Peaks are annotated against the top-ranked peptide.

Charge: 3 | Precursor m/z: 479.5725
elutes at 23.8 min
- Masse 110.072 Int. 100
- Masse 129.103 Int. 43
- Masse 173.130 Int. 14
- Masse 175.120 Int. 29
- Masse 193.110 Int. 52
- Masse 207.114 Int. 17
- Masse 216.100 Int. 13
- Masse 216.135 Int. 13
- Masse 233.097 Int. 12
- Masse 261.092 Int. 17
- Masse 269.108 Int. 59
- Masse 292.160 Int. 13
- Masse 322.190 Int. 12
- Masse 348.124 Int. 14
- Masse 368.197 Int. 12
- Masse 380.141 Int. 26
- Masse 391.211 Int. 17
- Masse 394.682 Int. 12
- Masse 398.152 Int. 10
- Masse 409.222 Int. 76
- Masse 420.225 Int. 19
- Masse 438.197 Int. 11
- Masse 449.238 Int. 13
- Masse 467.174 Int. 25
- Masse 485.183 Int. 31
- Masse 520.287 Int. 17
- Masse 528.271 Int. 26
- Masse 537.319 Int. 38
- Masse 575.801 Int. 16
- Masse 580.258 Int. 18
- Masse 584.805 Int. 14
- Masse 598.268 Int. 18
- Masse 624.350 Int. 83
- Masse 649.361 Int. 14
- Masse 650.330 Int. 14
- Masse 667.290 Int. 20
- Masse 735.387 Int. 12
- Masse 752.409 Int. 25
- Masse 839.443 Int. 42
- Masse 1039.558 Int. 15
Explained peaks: imm(H) 110.072, y1+ 175.120, int(SQ) 216.100, int(SK) 216.135, int(ME-CO) 233.097, int(ME) 261.092, b2+ 269.108, y2+ 322.190, int(MES) 348.124, y6-NH3++ 368.197, b3-H2O+ 380.141, y3-H2O+ 391.211, b3+ 398.152, y3+ 409.222, y7++ 420.225, b4-H2O+ 467.174, b4+ 485.183, y9++ 520.287, y4+ 537.319, y10-H2O++ 575.801, b5-H2O+ 580.258, y10++ 584.805, b5+ 598.268, y5+ 624.350, y11++ 650.330, b6-H2O+ 667.290, y6-NH3+ 735.387, y6+ 752.409, y7+ 839.443, y9+ 1039.558
ID: HMESLSQSKSFR
Probability: 99%
Modified residues: none; Molecular formula: C60H97N19O20S; Calculated mass: 1435.6878 Da; Error: +5.5 ppm; Intensity explained: 79%; Bonds covered: 11 of 11; Taxon: Homo sapiens; Residues the ladder does not order: none

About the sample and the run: The sample was taken from Homo sapiens. Cleaved with trypsin. MS/MS fragmentation: HCD.